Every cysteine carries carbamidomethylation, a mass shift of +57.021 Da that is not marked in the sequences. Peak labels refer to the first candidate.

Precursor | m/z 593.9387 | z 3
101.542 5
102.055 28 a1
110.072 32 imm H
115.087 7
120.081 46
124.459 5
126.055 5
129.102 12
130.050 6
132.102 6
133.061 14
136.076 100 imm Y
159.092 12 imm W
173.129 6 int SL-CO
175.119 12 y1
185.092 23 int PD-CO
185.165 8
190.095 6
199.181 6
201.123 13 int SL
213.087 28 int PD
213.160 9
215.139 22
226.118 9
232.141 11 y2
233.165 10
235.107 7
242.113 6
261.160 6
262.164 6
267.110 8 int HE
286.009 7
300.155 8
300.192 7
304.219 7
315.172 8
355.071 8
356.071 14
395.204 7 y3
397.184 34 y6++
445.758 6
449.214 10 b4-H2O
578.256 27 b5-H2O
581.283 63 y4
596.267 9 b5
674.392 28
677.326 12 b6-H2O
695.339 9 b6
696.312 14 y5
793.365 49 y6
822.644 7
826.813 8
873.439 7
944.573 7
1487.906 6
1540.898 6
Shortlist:
1. ESLHEVYEPDWYGR - high
PTMs: none | Precursor mass error: +2.4 ppm | Intensity explained: 60% | Cleavages seen: 8 of 13 | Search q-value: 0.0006 | Species: Homo sapiens | Specificity: one end was not made by the enzyme

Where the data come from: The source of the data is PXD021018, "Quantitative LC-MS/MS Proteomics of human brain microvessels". The sample material stems from Homo sapiens. Sample details: material: brain microvessels; extract: tryptic peptides (FASP). The proteins underwent trypsin digestion. Instrument and fragmentation method: Q Exactive HF, HCD.